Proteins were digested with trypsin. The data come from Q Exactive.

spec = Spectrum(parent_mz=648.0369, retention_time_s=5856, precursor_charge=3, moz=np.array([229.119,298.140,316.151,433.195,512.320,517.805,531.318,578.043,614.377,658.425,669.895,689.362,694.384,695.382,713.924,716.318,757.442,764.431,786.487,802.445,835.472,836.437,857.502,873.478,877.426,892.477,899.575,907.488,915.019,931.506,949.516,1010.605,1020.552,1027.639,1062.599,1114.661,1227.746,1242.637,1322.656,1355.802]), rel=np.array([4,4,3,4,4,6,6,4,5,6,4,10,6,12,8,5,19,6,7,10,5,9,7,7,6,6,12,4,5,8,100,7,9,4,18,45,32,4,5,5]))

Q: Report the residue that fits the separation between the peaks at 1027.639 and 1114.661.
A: Taking the difference yields 87.022, in agreement with serine (S), residue mass 87.032.

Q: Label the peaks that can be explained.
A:
mz,ion
658.425,y6
786.487,y7
899.575,y8
1027.639,y9
1114.661,y10
1227.746,y11
614.377,y11(2+)
1355.802,y12
713.924,y13(2+)
757.442,y14(2+)
857.502,y16(2+)
915.019,y17(2+)
229.119,b2
316.151,b3
1010.605,y9-17
669.895,y12-17(2+)
298.140,b3-18

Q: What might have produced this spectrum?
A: IDSLSAQLSQLQKQLAAK (99%)

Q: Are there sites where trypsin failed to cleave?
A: Uncut after K13; total 1.